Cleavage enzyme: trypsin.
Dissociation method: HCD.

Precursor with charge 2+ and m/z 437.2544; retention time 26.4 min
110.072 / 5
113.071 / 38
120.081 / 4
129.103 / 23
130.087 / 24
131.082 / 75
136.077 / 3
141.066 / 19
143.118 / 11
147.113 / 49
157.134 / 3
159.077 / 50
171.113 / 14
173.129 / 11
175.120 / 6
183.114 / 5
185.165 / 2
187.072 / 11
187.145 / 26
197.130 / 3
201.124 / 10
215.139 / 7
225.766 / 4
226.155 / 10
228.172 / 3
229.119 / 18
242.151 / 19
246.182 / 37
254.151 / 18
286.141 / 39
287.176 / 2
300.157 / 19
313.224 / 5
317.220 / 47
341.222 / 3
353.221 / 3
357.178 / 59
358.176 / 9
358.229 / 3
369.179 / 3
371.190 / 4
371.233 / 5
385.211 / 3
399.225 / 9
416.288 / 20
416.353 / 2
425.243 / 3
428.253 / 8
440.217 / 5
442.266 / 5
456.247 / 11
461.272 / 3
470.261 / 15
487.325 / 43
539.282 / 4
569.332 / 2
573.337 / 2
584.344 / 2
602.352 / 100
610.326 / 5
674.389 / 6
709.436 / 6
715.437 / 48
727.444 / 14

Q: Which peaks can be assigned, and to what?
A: 147.113 y1, 246.182 y2, 317.220 y3, 416.288 y4, 487.325 y5, 602.352 y6, 715.437 y7, 159.077 b2, 129.103 y1-H2O, 130.087 y1-NH3, 228.172 y2-H2O, 584.344 y6-H2O, 141.066 b2-H2O, 254.151 b3-H2O, 369.179 b4-H2O, 440.217 b5-H2O, 539.282 b6-H2O, 610.326 b7-H2O, 131.082 a2, 428.253 parent-H2O^2+, 143.118 internal-AV-CO, 171.113 internal-AV, 187.072 internal-DA, 187.145 internal-TL-CO, 197.130 internal-TL-H2O, 201.124 internal-LD-CO, 215.139 internal-TL, 229.119 internal-LD, 242.151 internal-AVA, 286.141 internal-DAV, 300.157 internal-LDA, 341.222 internal-AVAV, 357.178 internal-DAVA, 399.225 internal-LDAV

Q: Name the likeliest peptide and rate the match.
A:
  GTLDAVAVK (0.99)

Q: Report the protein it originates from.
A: Small ribosomal subunit protein uS12cz/uS12cy (rps12-A, P24066), residues 98 to 106; it is shared, with other genes numbering 2.

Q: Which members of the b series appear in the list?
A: b2.

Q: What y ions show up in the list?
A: y1, y2, y3, y4, y5, y6 and y7.